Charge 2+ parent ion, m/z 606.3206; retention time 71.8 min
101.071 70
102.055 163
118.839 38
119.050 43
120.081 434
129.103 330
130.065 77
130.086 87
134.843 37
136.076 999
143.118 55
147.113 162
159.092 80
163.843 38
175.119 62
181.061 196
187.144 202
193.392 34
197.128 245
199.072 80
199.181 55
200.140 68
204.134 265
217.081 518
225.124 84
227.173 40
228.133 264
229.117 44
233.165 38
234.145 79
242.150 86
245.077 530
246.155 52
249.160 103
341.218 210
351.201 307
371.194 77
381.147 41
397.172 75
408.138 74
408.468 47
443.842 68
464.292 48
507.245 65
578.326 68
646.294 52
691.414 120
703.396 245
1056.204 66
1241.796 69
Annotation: 147.113 y1 +K | 204.134 y2 +G | 351.201 y3 +F | 464.292 y4 +L | 578.326 y5 +N | 691.414 y6 +I | 245.077 b2 +DE | 408.138 b3 +Y | 129.103 y1-H2O | 130.086 y1-NH3 | 217.081 a2 | 199.181 internal-LI-CO | 200.140 internal-IN-CO | 227.173 internal-LI | 228.133 internal-IN | 341.218 internal-LIN | 102.055 imm E | 120.081 imm F | 136.076 imm Y
Proposed peptide: DEYLINLFGK (confidence 99%)
PTMs: none | Elemental formula: C57H86N12O17 | Cleavages seen: 8 of 9 | Protein match: ABC transporter, ATP-binding protein (FUT82_04210, A0A0B7GYK8) | Location: 383-392

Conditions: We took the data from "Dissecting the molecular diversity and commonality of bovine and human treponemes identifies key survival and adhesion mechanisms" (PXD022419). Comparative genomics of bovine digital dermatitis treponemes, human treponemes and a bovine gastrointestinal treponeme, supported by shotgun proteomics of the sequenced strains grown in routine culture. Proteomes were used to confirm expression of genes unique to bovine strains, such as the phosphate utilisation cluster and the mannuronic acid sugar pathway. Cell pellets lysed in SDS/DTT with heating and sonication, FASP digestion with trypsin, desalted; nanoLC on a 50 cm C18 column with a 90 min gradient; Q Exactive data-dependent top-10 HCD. Experimental condition: material: cell pellet. The peptides result from digestion with trypsin. The data come from Q Exactive.